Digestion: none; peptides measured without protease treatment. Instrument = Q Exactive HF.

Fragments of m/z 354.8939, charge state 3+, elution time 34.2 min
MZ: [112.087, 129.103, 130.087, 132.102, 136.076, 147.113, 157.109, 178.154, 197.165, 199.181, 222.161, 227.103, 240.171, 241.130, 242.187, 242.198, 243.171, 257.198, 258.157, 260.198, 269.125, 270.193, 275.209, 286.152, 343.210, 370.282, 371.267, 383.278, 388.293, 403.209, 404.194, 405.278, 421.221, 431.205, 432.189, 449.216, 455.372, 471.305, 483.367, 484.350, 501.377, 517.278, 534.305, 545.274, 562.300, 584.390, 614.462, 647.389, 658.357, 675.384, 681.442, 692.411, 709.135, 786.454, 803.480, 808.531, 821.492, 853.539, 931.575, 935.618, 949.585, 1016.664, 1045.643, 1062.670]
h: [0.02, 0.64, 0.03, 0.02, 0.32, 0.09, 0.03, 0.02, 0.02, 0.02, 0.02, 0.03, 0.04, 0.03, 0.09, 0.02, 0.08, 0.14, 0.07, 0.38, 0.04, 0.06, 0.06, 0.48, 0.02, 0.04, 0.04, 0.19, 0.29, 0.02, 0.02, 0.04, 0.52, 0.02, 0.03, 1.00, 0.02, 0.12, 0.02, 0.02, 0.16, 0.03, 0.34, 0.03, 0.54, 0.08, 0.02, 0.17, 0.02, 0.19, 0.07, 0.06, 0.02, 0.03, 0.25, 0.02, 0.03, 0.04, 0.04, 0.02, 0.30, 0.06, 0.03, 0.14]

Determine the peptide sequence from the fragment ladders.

The precursor at m/z 354.8939, charge 3+, has a neutral mass of 1061.660 Da.

The y series is read from the C-terminus and starts from water plus a proton (19.018):
y1 132.102: +113.084 = L/I
y2 260.198: +128.096 = K
y3 388.293: +128.095 = K
y4 501.377: +113.084 = L/I
y5 614.462: +113.085 = L/I
The gap from the last y ion to the whole peptide (MH+) is 448.21, which corresponds to a gap of unknown composition

b ladder, starting at 1.007 for a proton, read from the N-terminus:
b2 286.152: +285.145 = a gap that may be E + R, or V + W (this step gives no order)
b3 449.216: +163.064 = Y
b4 562.300: +113.084 = L/I
b5 675.384: +113.084 = L/I
b6 803.480: +128.096 = K
b7 931.575: +128.095 = K
Beyond the last b ion, up to the whole peptide (MH+, less water): 113.08 = L/I

These singly charged ions give only part of the sequence: [gap 285.145]YLLKKL. Any L could be I.

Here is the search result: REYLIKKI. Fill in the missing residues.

285.145: RE, 285.144 by calculation
Calculated mass 1061.660 Da; observed 1061.660 Da.

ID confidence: 0.99
Fragment matches:
imm. R-NH3 112.087
y(1) 132.102
imm. Y 136.076
y(2)-H2O 242.187
y(2)-NH3 243.171
int. KK 257.198
a(2) 258.157
y(2) 260.198
b(2)-NH3 269.125
b(2) 286.152
y(3)-H2O 370.282
y(3)-NH3 371.267
y(3) 388.293
a(3) 421.221
b(3)-H2O 431.205
b(3)-NH3 432.189
b(3) 449.216
y(4)-H2O 483.367
y(4)-NH3 484.350
y(4) 501.377
a(4) 534.305
b(4)-NH3 545.274
b(4) 562.300
y(5) 614.462
a(5) 647.389
b(5)-NH3 658.357
b(5) 675.384
b(6)-NH3 786.454
b(6) 803.480
b(7) 931.575
precursor 1062.670